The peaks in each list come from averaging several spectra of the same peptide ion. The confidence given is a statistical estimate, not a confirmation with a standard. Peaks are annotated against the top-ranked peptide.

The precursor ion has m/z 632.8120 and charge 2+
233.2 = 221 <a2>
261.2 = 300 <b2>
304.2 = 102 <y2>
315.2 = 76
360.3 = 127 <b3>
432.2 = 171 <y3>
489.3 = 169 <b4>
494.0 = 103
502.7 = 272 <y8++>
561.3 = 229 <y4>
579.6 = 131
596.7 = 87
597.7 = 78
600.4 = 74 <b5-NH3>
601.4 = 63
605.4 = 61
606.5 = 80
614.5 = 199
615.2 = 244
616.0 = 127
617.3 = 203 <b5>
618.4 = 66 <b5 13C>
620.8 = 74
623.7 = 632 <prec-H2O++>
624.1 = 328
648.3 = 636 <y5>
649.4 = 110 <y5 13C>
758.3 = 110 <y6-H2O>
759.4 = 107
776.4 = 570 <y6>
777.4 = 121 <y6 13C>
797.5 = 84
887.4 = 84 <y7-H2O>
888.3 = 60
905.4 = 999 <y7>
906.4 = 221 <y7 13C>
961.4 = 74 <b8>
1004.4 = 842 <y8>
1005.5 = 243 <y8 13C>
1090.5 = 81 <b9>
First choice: FLVEQSEQER
Est. probability: 0.99
Calculated monoisotopic mass: 1263.6095 Da
Share of listed intensity explained: 78%
From protein: Prohibitin-1 (phb1, Q9P7H3)
Protein positions: 197-206
Order not shown by the fragments: F1-L2

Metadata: Taxon: Schizosaccharomyces pombe. Fragmentation technique: CID. MS2 resolution: low (0.5 m/z tolerance).